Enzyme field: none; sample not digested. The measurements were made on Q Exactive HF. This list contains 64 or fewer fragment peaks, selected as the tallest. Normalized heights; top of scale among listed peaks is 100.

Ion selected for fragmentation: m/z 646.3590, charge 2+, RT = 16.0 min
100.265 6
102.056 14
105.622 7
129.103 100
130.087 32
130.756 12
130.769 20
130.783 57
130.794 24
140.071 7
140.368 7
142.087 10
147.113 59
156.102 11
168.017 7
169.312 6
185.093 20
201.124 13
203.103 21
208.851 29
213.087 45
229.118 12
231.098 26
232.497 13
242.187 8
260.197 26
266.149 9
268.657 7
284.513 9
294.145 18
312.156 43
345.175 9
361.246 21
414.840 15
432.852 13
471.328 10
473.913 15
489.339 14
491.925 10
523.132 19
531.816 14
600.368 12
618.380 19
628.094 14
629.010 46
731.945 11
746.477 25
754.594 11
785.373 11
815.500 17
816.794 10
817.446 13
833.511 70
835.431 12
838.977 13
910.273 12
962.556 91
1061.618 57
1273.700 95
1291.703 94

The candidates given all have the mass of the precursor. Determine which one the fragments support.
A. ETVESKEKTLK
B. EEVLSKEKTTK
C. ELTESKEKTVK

The answer is A, ETVESKEKTLK. Matched b and y fragment ions: 10 for A, 1 for B and 1 for C.

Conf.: 0.99
Annotation:
  102.056 a1+
  129.103 y1-H2O+
  130.087 y1-NH3+
  147.113 y1+
  201.124 int. TV
  203.103 a2+
  213.087 b2-H2O+
  229.118 int. VE
  231.098 b2+
  242.187 y2-H2O+
  260.197 y2+
  312.156 b3-H2O+
  345.175 int. ESK
  361.246 y3+
  471.328 y4-H2O+
  489.339 y4+
  600.368 y5-H2O+
  618.380 y5+
  746.477 y6+
  785.373 b7-H2O+
  815.500 y7-H2O+
  833.511 y7+
  962.556 y8+
  1061.618 y9+
  1291.703 p+